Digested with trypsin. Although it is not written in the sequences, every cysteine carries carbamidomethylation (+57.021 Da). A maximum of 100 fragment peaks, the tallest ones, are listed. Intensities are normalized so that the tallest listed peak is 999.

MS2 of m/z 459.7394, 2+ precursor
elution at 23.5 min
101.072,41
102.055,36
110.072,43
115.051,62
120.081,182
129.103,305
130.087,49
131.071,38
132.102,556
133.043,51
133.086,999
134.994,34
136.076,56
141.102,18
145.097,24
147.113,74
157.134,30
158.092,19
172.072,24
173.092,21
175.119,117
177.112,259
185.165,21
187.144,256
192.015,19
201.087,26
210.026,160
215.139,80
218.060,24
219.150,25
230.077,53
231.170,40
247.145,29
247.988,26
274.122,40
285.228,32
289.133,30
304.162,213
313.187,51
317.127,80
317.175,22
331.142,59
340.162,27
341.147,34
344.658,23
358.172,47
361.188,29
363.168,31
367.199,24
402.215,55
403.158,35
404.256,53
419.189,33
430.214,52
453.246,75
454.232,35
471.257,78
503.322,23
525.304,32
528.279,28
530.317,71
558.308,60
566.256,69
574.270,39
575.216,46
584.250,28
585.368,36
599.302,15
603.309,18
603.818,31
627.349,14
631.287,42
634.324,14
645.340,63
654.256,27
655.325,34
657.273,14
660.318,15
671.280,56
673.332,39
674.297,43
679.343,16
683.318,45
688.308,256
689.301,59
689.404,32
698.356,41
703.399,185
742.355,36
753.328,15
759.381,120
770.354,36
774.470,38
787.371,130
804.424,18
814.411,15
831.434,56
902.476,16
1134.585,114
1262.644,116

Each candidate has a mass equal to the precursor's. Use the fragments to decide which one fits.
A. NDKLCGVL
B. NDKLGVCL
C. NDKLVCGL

The answer is A. Compare the matched b and y ions: 11 for A, 9 for B and 7 for C.

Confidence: 0.99
Fragment matches: 132.10 (y1), 133.04 (imm C(cam)), 230.08 (b2), 231.17 (y2), 317.13 (int. CGV), 331.14 (int. LCG), 340.16 (b3-18), 341.15 (b3-17), 344.66 (b6^2), 358.17 (b3), 402.22 (int. KLC), 430.21 (y4-18), 453.25 (b4-18), 454.23 (b4-17), 471.26 (b4), 631.29 (b5), 660.32 (a6), 671.28 (b6-17), 688.31 (b6), 689.40 (y6), 759.38 (a7), 770.35 (b7-17), 787.37 (b7), 804.42 (y7)